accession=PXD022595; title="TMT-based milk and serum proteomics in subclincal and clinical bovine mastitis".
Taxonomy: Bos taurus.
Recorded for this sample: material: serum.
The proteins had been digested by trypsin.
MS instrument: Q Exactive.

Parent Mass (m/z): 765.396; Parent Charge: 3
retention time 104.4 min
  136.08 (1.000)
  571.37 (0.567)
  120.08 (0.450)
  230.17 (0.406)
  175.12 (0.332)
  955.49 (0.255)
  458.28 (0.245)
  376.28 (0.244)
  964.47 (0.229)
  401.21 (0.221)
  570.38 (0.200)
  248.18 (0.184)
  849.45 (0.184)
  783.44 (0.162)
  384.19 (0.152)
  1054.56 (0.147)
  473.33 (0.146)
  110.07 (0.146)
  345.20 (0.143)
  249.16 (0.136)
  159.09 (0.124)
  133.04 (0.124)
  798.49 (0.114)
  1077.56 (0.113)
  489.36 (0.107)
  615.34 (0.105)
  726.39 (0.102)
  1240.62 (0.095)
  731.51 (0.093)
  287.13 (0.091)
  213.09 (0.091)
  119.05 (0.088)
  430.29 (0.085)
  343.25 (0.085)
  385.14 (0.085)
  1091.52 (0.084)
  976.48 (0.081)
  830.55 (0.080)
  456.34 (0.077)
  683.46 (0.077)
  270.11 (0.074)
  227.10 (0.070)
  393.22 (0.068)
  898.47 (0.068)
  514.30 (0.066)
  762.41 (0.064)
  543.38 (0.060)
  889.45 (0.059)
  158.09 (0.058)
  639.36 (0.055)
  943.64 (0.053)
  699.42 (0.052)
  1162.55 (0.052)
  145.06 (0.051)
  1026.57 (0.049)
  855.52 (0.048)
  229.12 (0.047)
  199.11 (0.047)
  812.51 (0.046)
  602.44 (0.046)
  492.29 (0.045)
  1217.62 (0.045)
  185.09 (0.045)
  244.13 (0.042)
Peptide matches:
  [TMT6plex]-DLLPDN[Deamidated]GVYIDSFTLPER | secure, 99%
Explained intensity: 65% | Cleavages seen: 15 of 17 | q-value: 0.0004 | From protein: Complement C3 (LOC528040, E1B805) | Residues: 186-203 | Protein's organism: Bos taurus | Observed mass: 2293.166 Da | Residues whose order the peaks leave open: P4-D5, P16-E17
What each peak is: 120.08 immonium F, 136.08 immonium Y, 158.09 y1-NH3+, 175.12 y1+, 185.09 PD-CO internal, 199.11 PE-CO internal, 213.09 PD internal, 227.10 PE internal, 229.12 ID internal, 230.17 intact tag, 287.13 y2-NH3+, 345.20 b1+, 384.19 y3-NH3+, 385.14 PDN[Deamidated]G internal, 401.21 y3+, 430.29 a2+, 458.28 b2+, 514.30 y4+, 571.37 b3+, 615.34 y5+, 762.41 y6+, 783.44 b5+, 849.45 y7+, 898.47 b6+, 955.49 b7+, 964.47 y8+, 1026.57 a8+, 1054.56 b8+, 1077.56 y9+, 1217.62 b9+, 1240.62 y10+